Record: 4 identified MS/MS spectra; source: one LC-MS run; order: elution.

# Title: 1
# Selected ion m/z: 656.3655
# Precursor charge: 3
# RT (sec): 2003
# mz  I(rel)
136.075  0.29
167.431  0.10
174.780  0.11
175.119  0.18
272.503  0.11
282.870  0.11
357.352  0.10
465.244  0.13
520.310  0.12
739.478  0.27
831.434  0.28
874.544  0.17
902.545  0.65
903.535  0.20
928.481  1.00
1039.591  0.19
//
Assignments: 175.12 y1; 831.43 y7; 928.48 y8; 739.48 b7; 902.55 b8; 1039.59 b9; 520.31 b9²⁺; 874.54 a8; 136.08 immonium Y
Putative peptide: TRVIVVAYHPSNNELVR
ID confidence: 90%
Runners-up: none close

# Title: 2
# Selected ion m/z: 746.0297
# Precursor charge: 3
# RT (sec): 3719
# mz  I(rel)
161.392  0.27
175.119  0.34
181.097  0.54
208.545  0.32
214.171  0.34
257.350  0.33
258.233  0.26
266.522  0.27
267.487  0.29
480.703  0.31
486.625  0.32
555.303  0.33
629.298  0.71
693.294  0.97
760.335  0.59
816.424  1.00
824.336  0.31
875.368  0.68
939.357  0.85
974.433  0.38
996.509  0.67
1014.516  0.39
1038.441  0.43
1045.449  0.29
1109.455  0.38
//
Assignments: 175.12 y1; 693.29 y6; 824.34 y7; 939.36 y8; 1038.44 y9; 1109.46 y10; 816.42 b8; 1014.52 b10; 629.30 y6-CH4SO; 760.34 y7-CH4SO; 875.37 y8-CH4SO; 974.43 y9-CH4SO; 996.51 b10-H2O
Putative peptide: IPSAVGYQPTLAVDMGGM(+15.99)QER
ID confidence: 90%
Runners-up: none close

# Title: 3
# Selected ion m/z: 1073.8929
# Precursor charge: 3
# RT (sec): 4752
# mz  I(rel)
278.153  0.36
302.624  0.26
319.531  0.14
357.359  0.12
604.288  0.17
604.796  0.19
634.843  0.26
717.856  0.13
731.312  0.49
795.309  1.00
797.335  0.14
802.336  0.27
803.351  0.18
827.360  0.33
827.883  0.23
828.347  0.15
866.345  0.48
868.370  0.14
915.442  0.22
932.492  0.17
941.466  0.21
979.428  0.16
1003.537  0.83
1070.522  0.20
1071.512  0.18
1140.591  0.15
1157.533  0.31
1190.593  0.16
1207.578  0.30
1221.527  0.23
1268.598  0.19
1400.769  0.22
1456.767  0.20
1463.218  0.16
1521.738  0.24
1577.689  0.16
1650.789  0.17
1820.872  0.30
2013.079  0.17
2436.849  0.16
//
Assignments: 278.15 y2; 941.47 y8; 1070.52 y9; 1207.58 y10; 604.29 y10²⁺; 717.86 y13²⁺; 1521.74 y14; 1650.79 y15; 1820.87 y17; 932.49 b8; 1003.54 b9; 1456.77 b14; 2013.08 b20; 634.84 b12-H2O²⁺; 1463.22 b28-NH3²⁺
Putative peptide: FRAPEALFAPSVLGLESGGIHETTFNSIMK
ID confidence: 90%
Runners-up: none close

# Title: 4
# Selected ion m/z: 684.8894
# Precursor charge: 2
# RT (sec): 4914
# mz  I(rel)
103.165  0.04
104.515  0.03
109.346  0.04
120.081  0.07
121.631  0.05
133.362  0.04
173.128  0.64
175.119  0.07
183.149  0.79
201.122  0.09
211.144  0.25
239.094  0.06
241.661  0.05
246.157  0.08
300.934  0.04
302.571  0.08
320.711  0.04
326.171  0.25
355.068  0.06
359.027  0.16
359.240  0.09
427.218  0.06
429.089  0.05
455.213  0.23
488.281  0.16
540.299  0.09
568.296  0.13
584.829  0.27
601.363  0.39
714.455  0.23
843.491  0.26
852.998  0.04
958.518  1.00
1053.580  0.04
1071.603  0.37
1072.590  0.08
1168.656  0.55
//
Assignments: 175.12 y1; 246.16 y2; 359.24 y3; 488.28 y4; 601.36 y5; 714.46 y6; 843.49 y7; 958.52 y8; 1071.60 y9; 1168.66 y10; 584.83 y10²⁺; 201.12 b2; 173.13 a2; 183.15 internal-IP-CO; 211.14 internal-IP; 326.17 internal-PLD; 455.21 internal-PLDE; 568.30 internal-PLDEI
Putative peptide: SIPLDEIIEIAR
ID confidence: 99%
Runners-up: none close

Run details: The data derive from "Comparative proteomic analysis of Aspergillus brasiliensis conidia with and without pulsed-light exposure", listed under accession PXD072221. The sample derives from Aspergillus brasiliensis CBS 101740. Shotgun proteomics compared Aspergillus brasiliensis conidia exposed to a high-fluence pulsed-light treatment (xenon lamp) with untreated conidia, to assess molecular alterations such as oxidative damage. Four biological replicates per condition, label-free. Conditions of this sample: strain: CBS 101740; material: conidia; treatment: pulsed light; dose: 1.24 J/cm2. Digestion: trypsin. Run on Q Exactive HF.